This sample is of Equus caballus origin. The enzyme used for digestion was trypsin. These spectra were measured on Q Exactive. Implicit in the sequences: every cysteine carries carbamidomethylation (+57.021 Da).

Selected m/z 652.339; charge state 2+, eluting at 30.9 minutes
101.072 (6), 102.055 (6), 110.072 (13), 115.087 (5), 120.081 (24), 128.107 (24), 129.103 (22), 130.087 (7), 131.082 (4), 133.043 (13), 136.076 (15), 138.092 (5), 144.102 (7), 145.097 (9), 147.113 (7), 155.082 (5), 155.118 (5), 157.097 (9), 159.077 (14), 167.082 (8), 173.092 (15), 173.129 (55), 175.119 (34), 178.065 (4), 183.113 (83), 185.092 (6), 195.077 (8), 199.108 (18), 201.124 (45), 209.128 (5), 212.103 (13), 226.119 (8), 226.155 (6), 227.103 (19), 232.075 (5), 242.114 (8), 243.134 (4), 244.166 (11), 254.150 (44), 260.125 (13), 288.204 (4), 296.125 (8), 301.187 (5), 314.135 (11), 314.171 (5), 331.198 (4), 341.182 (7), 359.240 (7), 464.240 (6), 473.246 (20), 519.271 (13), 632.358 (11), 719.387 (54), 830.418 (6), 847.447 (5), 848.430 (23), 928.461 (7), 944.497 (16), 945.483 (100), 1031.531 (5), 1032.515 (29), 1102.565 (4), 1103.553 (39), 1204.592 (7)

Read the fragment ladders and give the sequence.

Precursor: m/z 652.339; charge: 2+; neutral mass: 1302.663 Da.

The y-ion series, read from the C-terminus, with a start of 19.018 (water plus a proton):
y1 175.119: +156.101 = R
y2 288.204: +113.085 = L/I
y3 359.240: +71.036 = A
y4 519.271: +160.031 = C(+57.02)
y5 632.358: +113.087 = L/I
y6 719.387: +87.029 = S
y7 848.430: +129.043 = perhaps E
y8 945.483: +97.053 = P
y9 1032.515: +87.032 = S
y10 1103.553: +71.038 = A
y11 1204.592: +101.039 = T
MH+ minus the last y ion: 99.08 = V

These singly charged ions give only part of the sequence: VTASP<gap 129.043>SLCALR. I and L are not distinguished.

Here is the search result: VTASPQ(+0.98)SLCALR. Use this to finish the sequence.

Gap 129.043 -> Q(+0.98) (129.043)
Total: 1302.660 Da calculated, 1302.663 Da from the precursor.

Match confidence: firm
Annotated peaks: 175.119 = y1 | 288.204 = y2 | 359.240 = y3 | 519.271 = y4 | 632.358 = y5 | 719.387 = y6 | 848.430 = y7 | 945.483 = y8 | 473.246 = y8++ | 1032.515 = y9 | 1103.553 = y10 | 1204.592 = y11 | 201.124 = b2 | 830.418 = y7-H2O | 928.461 = y8-NH3 | 464.240 = y8-H2O++ | 183.113 = b2-H2O | 254.150 = b3-H2O | 341.182 = b4-H2O | 173.129 = a2 | 244.166 = a3 | 131.082 = internal AS-CO | 145.097 = internal TA-CO | 155.082 = internal TA-H2O | 157.097 = internal SP-CO | 159.077 = internal AS | 167.082 = internal SP-H2O | 173.092 = internal TA | 185.092 = internal SP | 199.108 = internal PQ(+0.98)-CO | 227.103 = internal PQ(+0.98) | 232.075 = internal CA | 242.114 = internal TAS-H2O | 260.125 = internal TAS | 296.125 = internal SPQ(+0.98)-H2O | 314.135 = internal SPQ(+0.98) | 133.043 = immonium C(cam)